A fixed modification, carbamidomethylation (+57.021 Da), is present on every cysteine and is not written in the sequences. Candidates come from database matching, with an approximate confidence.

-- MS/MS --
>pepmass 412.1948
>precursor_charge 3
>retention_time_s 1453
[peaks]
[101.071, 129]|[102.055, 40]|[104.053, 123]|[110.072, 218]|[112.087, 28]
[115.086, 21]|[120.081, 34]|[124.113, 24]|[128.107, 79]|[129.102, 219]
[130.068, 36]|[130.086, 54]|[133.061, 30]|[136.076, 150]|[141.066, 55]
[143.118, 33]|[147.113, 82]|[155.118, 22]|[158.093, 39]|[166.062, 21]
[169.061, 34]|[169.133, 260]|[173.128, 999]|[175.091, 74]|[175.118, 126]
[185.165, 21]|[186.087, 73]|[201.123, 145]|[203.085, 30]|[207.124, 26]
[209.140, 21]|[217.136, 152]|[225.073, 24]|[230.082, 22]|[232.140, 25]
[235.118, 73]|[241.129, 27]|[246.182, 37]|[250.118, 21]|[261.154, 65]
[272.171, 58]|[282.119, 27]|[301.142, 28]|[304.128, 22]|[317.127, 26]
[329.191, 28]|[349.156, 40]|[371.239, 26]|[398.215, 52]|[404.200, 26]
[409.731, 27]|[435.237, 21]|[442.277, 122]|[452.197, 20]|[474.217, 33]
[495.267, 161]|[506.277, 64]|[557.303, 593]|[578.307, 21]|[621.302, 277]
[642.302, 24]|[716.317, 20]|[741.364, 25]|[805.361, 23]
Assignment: IMANYM(ox)PHNK - 0.99
Mods: oxidation on M6
Chemical formula: C53H83N15O15S2
Share of listed intensity explained: 26%
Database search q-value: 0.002
Interpreted peaks: 147.113 = y1, 261.154 = y2, 398.215 = y3, 495.267 = y4, 642.302 = y5, 805.361 = y6, 129.102 = y1-H2O, 130.086 = y1-NH3, 578.307 = y5-CH4SO, 741.364 = y6-CH4SO, 217.136 = a2, 317.127 = int. MAN, 104.053 = immonium M, 110.072 = immonium H, 136.076 = immonium Y

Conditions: Proteolysis: trypsin. Setup: Q Exactive HF, HCD.